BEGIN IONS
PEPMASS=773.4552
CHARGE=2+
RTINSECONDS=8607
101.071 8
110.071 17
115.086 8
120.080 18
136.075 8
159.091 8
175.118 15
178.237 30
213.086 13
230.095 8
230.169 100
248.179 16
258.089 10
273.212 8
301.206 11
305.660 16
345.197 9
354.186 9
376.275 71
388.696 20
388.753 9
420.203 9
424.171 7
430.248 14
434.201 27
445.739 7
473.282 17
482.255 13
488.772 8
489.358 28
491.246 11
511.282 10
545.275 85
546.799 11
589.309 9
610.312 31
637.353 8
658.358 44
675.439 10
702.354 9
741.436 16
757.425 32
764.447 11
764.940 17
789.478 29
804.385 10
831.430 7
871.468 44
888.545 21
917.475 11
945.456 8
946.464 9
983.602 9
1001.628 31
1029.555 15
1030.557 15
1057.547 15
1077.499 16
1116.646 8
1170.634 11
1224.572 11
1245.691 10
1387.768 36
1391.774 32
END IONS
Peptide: [TMT6plex]-AEDIVNWLK[TMT6plex]
Conf.: 0.99
Modifications: a TMT 6/10/11-plex tag on the N-terminus and a TMT 6/10/11-plex tag on K9
Monoisotopic mass: 1544.8968 Da
Cleavages seen: 8 of 8
Species: Felis catus
Observed mass: 1544.896 Da
Specificity: one end was not made by the enzyme
Order taken from the database: none
Explained peaks: 159.091 immonium W, 230.169 intact tag, 273.212 a1, 301.206 b1, 376.275 y1, 430.248 b2, 489.358 y2, 545.275 b3, 658.358 b4, 675.439 y3, 757.425 b5, 764.447 p-H2O^2, 764.940 p-NH3^2, 789.478 y4, 871.468 b6, 888.545 y5, 1001.628 y6, 1029.555 a7, 1030.557 a7 M+1, 1057.547 b7, 1170.634 b8, 1245.691 y8

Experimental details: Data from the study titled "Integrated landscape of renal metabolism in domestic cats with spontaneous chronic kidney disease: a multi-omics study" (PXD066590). The sample is from Felis catus. The sample: material: kidney cortex. enzyme=trypsin. The measurements were made on Orbitrap Fusion Lumos.